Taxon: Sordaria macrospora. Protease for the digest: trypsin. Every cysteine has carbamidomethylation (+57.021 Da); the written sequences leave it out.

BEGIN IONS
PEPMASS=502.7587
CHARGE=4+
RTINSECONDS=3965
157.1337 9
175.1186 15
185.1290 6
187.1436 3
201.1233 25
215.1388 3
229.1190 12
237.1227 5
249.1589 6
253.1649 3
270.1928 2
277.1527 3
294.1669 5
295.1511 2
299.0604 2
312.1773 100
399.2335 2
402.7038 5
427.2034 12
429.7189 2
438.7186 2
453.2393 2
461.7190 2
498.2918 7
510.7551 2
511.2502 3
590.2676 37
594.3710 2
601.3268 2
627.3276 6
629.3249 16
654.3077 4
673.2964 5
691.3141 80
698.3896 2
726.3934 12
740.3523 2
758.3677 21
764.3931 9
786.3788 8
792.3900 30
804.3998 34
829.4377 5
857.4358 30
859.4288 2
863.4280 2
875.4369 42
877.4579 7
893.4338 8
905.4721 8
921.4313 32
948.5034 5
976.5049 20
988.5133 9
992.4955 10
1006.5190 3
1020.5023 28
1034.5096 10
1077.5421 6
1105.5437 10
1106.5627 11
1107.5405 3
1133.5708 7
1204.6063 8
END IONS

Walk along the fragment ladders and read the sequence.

The neutral mass of the precursor (m/z 502.7587, 4+) is 2007.006 Da.

y series, reading in from the C-terminus, initial value water plus a proton (19.018):
y1 175.1186: +156.1008 = R
y2 312.1773: +137.0587 = H
y3 427.2034: +115.0261 = D
y4 590.2676: +163.0642 = Y
y5 691.3141: +101.0465 = T
y6 804.3998: +113.0857 = L/I
y7 875.4369: +71.0371 = A
y8 988.5133: +113.0764 = L/I
MH+ exceeds the last y ion by 1019.50, corresponding to an unread stretch

b ladder, starting at 1.007 for a proton, read from the N-terminus:
b2 229.1190: +228.1117 = possibly D + L/I, or E + V, or M + P (order not shown)
b(n) 726.3934: +497.2744 = an unread stretch
b(n) 857.4358: +131.0424 = M
b(n) 1020.5023: +163.0665 = Y
b(n) 1133.5708: +113.0685 = L/I
b(n) 1204.6063: +71.0355 = A

What the steps support is [228.1117][497.2744]MYLALTYDHR; they leave the rest open. I and L are not distinguished.

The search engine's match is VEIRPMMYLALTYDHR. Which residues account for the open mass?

VE weighs 228.111, for the gap of 228.1117.
IRPM weighs 497.278, for the gap of 497.2744.
Calculated mass 2007.007 Da; observed 2007.006 Da.

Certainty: 99%
Annotated peaks:
157.1337: internal-LA-CO
175.1186: y_1+
185.1290: internal-LA
187.1436: internal-LT-CO
201.1233: a_2+
215.1388: internal-LT
229.1190: b_2+
249.1589: internal-YL-CO
270.1928: internal-IR
277.1527: internal-YL
294.1669: y_2-H2O+
295.1511: y_2-NH3+
312.1773: y_2+
399.2335: internal-EIR
402.7038: y_6++
427.2034: y_3+
510.7551: b_8++
590.2676: y_4+
673.2964: y_5-H2O+
691.3141: y_5+
726.3934: b_6+
786.3788: y_6-H2O+
804.3998: y_6+
829.4377: a_7+
857.4358: b_7+
875.4369: y_7+
988.5133: y_8+
1020.5023: b_8+
1133.5708: b_9+
1204.6063: b_10+